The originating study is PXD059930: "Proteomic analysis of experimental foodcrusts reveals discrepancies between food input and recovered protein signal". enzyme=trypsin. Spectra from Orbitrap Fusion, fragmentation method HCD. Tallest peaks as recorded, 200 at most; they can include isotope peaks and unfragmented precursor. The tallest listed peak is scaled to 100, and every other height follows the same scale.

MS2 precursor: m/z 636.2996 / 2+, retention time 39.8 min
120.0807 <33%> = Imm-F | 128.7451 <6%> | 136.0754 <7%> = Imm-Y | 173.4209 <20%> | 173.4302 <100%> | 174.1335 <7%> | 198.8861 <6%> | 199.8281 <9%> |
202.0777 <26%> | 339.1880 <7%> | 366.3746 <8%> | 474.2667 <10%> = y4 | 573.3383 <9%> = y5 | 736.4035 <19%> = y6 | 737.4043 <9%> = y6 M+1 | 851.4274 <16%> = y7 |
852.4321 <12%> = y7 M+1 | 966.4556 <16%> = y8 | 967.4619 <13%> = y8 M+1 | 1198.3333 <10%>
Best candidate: GTFDDYVEGLR
Confidence: 99%
Modified residues: none; Elemental formula: C56H82N14O20; Calculated mass: 1270.5830 Da; Mass error: +1.3 ppm; Intensity explained: 42%; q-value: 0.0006; Neutral mass: 1270.585 Da